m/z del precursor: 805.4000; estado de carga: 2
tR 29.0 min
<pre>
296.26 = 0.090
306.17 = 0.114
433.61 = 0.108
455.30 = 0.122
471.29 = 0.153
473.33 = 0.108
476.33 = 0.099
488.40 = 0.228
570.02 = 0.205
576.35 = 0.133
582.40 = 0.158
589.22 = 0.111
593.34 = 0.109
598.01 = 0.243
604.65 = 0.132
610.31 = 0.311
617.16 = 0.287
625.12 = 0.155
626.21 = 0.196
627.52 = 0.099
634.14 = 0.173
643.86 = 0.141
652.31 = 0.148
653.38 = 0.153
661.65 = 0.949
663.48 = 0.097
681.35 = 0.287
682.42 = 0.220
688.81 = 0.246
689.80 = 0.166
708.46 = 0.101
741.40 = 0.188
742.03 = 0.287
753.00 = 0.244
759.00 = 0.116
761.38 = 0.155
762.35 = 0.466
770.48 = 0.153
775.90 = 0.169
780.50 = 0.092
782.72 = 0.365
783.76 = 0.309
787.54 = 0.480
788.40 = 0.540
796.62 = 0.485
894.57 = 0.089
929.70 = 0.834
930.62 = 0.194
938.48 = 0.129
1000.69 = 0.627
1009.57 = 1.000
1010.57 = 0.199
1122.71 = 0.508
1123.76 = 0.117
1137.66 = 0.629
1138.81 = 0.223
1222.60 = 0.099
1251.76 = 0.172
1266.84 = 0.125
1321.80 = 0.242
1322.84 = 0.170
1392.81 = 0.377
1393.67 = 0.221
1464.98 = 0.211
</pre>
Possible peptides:
1. [Carbamidomethyl]-ASQEHAEQAIQAAAK [highly likely]
Modified residues: carbamidomethylation on the N-terminus; Elemental formula: C66H108N22O25; Matched intensity: 55%; Bond coverage: 9 of 14; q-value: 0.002; Species: Bacillus subtilis; Precursor neutral mass: 1608.785 Da; Order taken from the database: A1-Q3, E7-Q8, Q11-A12, A14-K15
Ions assigned: [(455.30, "b4-H2O"), (473.33, "b4"), (488.40, "y5"), (582.40, "a5"), (593.34, "b5-NH3"), (610.31, "b5"), (634.14, "y12(2+)"), (653.38, "a6"), (661.65, "b12(2+)"), (663.48, "b6-H2O"), (681.35, "b6"), (796.62, "precursor-H2O(2+)"), (929.70, "y9"), (930.62, "y9 M+1"), (938.48, "b8"), (1000.69, "y10"), (1009.57, "b9"), (1010.57, "b9 M+1"), (1122.71, "b10"), (1123.76, "b10 M+1"), (1137.66, "y11"), (1138.81, "y11 M+1"), (1266.84, "y12"), (1321.80, "b12"), (1322.84, "b12 M+1"), (1392.81, "b13"), (1393.67, "b13 M+1")]

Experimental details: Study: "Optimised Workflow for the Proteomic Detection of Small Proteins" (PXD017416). The sample was sourced from Bacillus subtilis subsp. subtilis str. 168. The sample: strain: 168 trp+; material: cells; extract: Lys-C digest; method: LTQ Orbitrap Elite, CID. Fragmented by CID. Fragment m/z values are accurate only to about 0.5.